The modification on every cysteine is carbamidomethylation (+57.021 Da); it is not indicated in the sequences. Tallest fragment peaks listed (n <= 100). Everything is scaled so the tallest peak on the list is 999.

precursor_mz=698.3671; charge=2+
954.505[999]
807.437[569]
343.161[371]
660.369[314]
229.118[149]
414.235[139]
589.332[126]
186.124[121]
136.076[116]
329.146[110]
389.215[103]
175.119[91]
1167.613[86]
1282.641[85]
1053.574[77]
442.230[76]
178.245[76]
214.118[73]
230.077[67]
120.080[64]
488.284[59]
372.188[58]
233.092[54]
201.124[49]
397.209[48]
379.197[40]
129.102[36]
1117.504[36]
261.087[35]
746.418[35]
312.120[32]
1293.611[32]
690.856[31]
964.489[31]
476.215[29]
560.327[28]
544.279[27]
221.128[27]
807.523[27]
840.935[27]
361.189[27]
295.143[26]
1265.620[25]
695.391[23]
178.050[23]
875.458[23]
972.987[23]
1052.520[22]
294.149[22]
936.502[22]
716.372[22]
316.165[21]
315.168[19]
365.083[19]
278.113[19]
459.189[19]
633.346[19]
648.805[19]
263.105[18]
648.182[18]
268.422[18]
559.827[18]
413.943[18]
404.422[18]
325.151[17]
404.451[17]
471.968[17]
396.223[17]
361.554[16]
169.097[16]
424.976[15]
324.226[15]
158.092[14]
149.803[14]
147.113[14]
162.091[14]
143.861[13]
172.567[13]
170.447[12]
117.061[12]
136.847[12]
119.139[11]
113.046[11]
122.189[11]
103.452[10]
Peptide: IDNVFFATVE[Methyl]GR[Methyl] (prob. 90%)
Molecular formula: C64H98N16O19
Error: +0.2 ppm
Intensity explained: 72%
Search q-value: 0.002
Precursor neutral mass: 1394.720 Da
Residues the ladder does not order: E10-R12
Explained peaks: [(954.505, "y8"), (807.437, "y7"), (343.161, "b3"), (660.369, "y6"), (229.118, "b2"), (414.235, "a4"), (589.332, "y5"), (186.124, "internal NV-CO"), (329.146, "internal DNV"), (389.215, "y3"), (1167.613, "y10"), (1282.641, "y11"), (1053.574, "y9"), (442.230, "b4"), (214.118, "internal NV"), (230.077, "internal DN"), (120.080, "immonium F"), (488.284, "y4"), (372.188, "y3-NH3"), (201.124, "a2"), (476.215, "internal DNVF"), (361.189, "internal NVF"), (295.143, "internal FF"), (1265.620, "y11-NH3"), (936.502, "y8-H2O"), (315.168, "a3"), (325.151, "b3-H2O")]

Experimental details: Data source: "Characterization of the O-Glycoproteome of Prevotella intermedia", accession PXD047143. The sample is from Prevotella intermedia ATCC 25611 = DSM 20706. The sample: strain: ATCC 25611. Enzymatic digestion was performed using trypsin. These spectra were measured on Orbitrap Fusion Lumos.